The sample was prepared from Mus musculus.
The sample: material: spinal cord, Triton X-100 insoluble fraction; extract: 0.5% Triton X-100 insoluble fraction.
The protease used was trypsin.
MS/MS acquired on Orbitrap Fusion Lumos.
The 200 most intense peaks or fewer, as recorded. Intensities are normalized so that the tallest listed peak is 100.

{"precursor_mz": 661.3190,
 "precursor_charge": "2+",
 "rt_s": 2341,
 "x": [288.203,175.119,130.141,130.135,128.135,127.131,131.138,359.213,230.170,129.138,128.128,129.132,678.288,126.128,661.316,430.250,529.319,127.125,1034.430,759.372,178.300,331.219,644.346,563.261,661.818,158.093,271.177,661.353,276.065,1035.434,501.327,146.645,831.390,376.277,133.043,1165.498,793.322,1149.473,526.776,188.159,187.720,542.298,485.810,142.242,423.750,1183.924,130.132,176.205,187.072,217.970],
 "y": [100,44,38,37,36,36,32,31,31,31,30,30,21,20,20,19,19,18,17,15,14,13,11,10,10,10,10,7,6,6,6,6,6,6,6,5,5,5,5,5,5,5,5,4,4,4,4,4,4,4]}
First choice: [+229.1629]-EAVN[+0.9840]DC[+57.0215]DIR
Confidence in the match: 99%
Other contenders: none in contention
Modified residues: a TMT 6/10/11-plex tag on the N-terminus, deamidation on N4 and carbamidomethylation on C6
Elemental formula: C50[13C]4H89N14[15N]O21S
Calculated mass: 1320.6183 Da
Mass error: +3.9 ppm
From protein: Disintegrin and metalloproteinase domain-containing protein 22 (Adam22, Q9R1V6)
Location: 503-511
Ions assigned:
126.128	reporter ion
127.125	reporter ion
127.131	reporter ion
128.128	reporter ion
128.135	reporter ion
129.132	reporter ion
129.138	reporter ion
130.132	reporter ion
130.135	reporter ion
130.141	reporter ion
131.138	reporter ion
133.043	imm. C(cam)
158.093	y1-NH3
175.119	y1
230.170	intact tag
271.177	y2-NH3
276.065	int. DC[+57.0215]
288.203	y2
331.219	a1
359.213	b1
430.250	b2
501.327	a3
529.319	b3
563.261	y4
644.346	b4
661.316	parent++
661.818	parent++ 13C
678.288	y5
759.372	b5
793.322	y6
1034.430	b7
1035.434	b7 13C